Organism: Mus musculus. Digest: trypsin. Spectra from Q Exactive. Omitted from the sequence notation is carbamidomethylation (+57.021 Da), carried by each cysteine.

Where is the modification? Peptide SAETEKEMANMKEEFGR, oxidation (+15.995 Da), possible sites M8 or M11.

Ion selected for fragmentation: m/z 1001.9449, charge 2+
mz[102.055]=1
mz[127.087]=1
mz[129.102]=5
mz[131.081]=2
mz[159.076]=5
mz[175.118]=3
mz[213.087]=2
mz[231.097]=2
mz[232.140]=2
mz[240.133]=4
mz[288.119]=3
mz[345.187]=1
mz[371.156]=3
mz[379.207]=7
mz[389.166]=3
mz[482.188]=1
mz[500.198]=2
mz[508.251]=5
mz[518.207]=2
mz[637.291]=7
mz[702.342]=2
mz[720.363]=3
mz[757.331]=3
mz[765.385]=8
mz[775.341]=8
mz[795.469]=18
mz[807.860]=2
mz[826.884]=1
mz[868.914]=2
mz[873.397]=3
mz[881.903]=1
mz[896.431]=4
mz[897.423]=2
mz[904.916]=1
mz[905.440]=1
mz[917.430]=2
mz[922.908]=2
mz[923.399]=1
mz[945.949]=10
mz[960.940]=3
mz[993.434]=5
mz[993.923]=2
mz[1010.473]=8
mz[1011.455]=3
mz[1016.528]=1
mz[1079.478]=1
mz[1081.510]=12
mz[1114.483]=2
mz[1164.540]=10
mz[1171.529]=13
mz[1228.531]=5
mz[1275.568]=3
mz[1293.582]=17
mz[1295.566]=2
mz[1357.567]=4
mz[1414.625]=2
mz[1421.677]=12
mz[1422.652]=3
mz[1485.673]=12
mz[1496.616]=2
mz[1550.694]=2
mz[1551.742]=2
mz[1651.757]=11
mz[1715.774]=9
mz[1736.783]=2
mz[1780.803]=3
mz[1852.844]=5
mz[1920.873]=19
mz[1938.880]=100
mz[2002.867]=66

The modification is on M8: SAETEKEM[+15.9949]ANMKEEFGR. y7 at 896.431, y8 at 1010.473 and y9 at 1081.510: consistent with M8, not with M11.

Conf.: 99%
Peaks accounted for: 175.12 [y1], 232.14 [y2], 379.21 [y3], 508.25 [y4], 637.29 [y5], 765.39 [y6], 896.43 [y7], 1010.47 [y8], 1081.51 [y9], 1228.53 [y10], 1357.57 [y11], 1485.67 [y12], 807.86 [y13^2], 1715.77 [y14], 922.91 [y15^2], 159.08 [b2], 288.12 [b3], 389.17 [b4], 518.21 [b5], 775.34 [b7], 1164.54 [y10-CH4SO], 1293.58 [y11-CH4SO], 1421.68 [y12-CH4SO], 1780.80 [y15-CH4SO], 371.16 [b4-H2O], 500.20 [b5-H2O], 757.33 [b7-H2O], 131.08 [a2], 2002.87 [parent], 102.06 [E immonium]